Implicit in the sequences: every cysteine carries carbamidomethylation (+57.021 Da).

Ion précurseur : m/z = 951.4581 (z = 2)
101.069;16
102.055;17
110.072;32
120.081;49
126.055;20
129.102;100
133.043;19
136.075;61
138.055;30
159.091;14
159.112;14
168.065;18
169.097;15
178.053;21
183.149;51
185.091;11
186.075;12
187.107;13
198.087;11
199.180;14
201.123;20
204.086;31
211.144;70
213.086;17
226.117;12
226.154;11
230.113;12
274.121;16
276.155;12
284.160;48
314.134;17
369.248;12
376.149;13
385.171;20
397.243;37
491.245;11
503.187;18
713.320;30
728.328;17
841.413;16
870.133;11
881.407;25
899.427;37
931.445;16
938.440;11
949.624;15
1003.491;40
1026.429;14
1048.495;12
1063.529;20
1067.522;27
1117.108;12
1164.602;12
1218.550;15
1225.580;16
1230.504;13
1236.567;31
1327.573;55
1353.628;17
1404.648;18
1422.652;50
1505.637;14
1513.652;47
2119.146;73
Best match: SVPLPSSCAPAGTQCLISG
Probability: 0.99
Monoisotopic mass: 1900.9023 Da | Matched intensity: 28% | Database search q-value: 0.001 | Protein: Anionic trypsin-2 (Prss2, P07146) | Location: 125-143 | Observed mass: 1900.902 Da | Order not fixed by the main ion series: S1-V2, P5-A9, P10-A11, G12-T13, I17-G19
Fragment ions: 276.155 is y(3); 1003.491 is y(10); 187.107 is b(2); 284.160 is b(3); 397.243 is b(4); 899.427 is b(9); 1067.522 is b(11); 1225.580 is b(13); 1353.628 is b(14); 1513.652 is b(15); 169.097 is b(2)-H2O; 881.407 is b(9)-H2O; 159.112 is a(2); 369.248 is a(4); 226.117 is int PAG; 230.113 is int AGT; 503.187 is int PSSCA; 101.069 is immonium Q; 133.043 is immonium C(cam)

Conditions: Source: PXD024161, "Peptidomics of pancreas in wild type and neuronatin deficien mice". The sample was taken from Mus musculus. Was there a digestion step? No, the peptides were measured without protease treatment. Instrument = Q Exactive.